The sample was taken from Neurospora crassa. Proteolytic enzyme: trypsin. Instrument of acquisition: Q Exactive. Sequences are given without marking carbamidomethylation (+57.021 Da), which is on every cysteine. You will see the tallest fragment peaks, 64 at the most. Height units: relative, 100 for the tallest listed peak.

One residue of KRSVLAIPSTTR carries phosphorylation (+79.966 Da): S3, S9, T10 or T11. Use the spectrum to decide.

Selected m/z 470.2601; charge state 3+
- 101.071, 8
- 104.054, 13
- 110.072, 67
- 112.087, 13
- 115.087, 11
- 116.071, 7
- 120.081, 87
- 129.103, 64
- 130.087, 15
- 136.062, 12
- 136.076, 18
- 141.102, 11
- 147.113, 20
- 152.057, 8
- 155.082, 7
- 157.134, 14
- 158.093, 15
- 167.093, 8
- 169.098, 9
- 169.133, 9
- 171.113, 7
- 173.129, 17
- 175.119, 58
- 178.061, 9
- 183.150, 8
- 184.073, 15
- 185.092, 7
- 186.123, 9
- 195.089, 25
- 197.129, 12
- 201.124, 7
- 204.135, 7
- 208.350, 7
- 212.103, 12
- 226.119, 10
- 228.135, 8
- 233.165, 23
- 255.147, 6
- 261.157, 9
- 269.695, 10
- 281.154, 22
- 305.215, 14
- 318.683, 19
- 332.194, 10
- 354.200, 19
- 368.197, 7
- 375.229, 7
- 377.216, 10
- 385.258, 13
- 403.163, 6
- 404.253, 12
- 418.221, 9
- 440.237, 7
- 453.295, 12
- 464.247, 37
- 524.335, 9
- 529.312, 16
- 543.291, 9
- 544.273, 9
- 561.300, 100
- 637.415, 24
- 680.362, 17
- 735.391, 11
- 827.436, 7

Agreement with y(5)^2 at 281.154, y(4) at 464.247 and y(5) at 561.300 is found for S3 but not for S9. Fits S3, not T10: y(5)^2 at 281.154, y(4) at 464.247 and y(5) at 561.300. The signal assigned to y(5)^2 at 281.154, y(4) at 464.247 and y(5) at 561.300 is compatible with S3 and not with T11. KRS[Phospho]VLAIPSTTR, with S3 as the site.

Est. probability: 99%
Fragment annotation:
ion	m/z
imm R-17	112.087
y(1)-17	158.093
y(1)	175.119
y(5)^2	281.154
b(6)^2	368.197
y(3)	377.216
b(4)-98	453.295
y(4)	464.247
y(5)-18	543.291
y(5)-17	544.273
y(5)	561.300
b(6)-98	637.415
b(6)	735.391